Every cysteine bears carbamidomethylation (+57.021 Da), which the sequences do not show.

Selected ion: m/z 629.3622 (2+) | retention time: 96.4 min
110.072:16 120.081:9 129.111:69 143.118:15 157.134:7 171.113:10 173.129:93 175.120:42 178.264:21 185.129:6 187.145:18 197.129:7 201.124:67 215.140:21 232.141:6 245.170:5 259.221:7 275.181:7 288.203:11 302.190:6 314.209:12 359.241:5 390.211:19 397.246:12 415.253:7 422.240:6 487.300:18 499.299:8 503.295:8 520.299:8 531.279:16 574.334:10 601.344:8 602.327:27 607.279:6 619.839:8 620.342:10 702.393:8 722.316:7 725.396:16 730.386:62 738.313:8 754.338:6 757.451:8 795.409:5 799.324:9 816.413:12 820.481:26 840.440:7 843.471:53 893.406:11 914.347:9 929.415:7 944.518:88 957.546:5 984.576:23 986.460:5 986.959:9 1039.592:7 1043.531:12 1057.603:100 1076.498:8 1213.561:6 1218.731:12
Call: TVLTLQDQAIR
Est. probability: 99%
Modified residues: none | Monoisotopic mass: 1256.7089 Da | Error: +0.8 ppm | Backbone bonds with an ion: 9 of 10 | Protein match: Hypothetical conserved protein (RHE_CH01166, Q2KB15) | Residues: 122-132 | Organism: Rhizobium etli
Peak identities:
  1057.603 y9
  173.129 a2
  944.518 y8
  201.124 b2
  730.386 y6
  843.471 y7
  175.120 y1
  602.327 y5
  215.140 int(LT)
  487.300 y4
  187.145 int(LT-CO)
  314.209 b3
  397.246 b4-H2O
  288.203 y2
  520.299 y9-H2O^2
  415.253 b4
  197.129 int(LT-H2O)
  1039.592 y9-H2O
  157.134 int(AI-CO)
  422.240 y7^2
  185.129 int(AI)
  359.241 y3

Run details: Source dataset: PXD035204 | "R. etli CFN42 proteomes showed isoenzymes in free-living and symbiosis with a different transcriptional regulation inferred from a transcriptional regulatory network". The specimen is from Rhizobium etli CFN 42. The sample: strain: CFN42; material: free-living cells; setting: free-living culture; time: 6 h growth; medium: minimal medium with ammonium chloride and succinate. The protein sample was treated with trypsin for digestion. The measurements used LTQ as the mass spectrometer and HCD for fragmentation.